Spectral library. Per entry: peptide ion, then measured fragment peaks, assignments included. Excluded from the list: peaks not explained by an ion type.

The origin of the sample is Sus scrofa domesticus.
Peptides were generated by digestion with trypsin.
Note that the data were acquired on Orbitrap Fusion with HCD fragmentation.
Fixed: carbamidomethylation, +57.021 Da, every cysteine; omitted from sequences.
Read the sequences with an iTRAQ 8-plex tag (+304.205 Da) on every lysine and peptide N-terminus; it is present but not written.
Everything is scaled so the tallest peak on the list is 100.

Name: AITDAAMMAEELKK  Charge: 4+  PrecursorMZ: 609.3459
175.090  9 <internal AM-CO>
201.087  11 <internal AE>
203.086  9 <internal AM>
217.082  14 <internal TD>
376.245  87 <b1+>
442.307  18 <y2++>
451.314  95 <y1+>
489.331  47 <b2+>
498.852  16 <y3++>
563.375  14 <y4++>
590.372  23 <b3+>
627.894  17 <y5++>
663.413  32 <y6++>
705.404  91 <b4+>
728.933  23 <y7++>
776.441  66 <b5+>
794.457  7 <y8++>
819.485  8 <a6+>
847.479  100 <b6+>
978.521  32 <b7+>
Certainty: near certain, 99%

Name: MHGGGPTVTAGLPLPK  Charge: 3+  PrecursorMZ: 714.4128
110.072  47 <imm. H>
274.687  17 <y2++>
344.184  12 <b4++>
372.691  21 <b5++>
436.250  20 <b1+>
451.313  73 <y1+>
462.734  48 <b7-H2O++>
471.741  25 <b7++>
512.264  16 <b8-H2O++>
521.274  13 <b8++>
548.368  100 <y2+>
562.794  53 <b9-H2O++>
571.799  9 <b9++>
572.302  9 <b9++ M+1>
573.304  13 <b2+>
635.830  15 <b11++>
744.370  13 <b5+>
758.507  32 <y4+>
924.465  9 <b7-H2O+>
1270.646  9 <b11+>
Certainty: near certain, 99%

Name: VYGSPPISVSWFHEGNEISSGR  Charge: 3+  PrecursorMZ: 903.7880
110.071  45 <imm. H>
136.076  36 <imm. Y>
158.093  20 <y1-NH3+>
159.092  80 <imm. W>
175.119  71 <y1+>
232.140  18 <y2+>
308.197  23 <internal PPI>
395.230  24 <internal SPPI>
406.205  22 <y4+>
519.290  26 <y5+>
543.252  32 <y10++>
567.340  24 <b2+>
624.362  25 <b3+>
693.383  61 <b4-H2O+>
711.394  100 <b4+>
819.399  95 <y8+>
948.439  75 <y9+>
999.989  21 <y18++>
1000.486  31 <y18++ M+1>
1085.498  72 <y10+>
1232.568  42 <y11+>
1233.565  45 <y11+ M+1>
1505.683  24 <y13+>
Certainty: near certain, 99%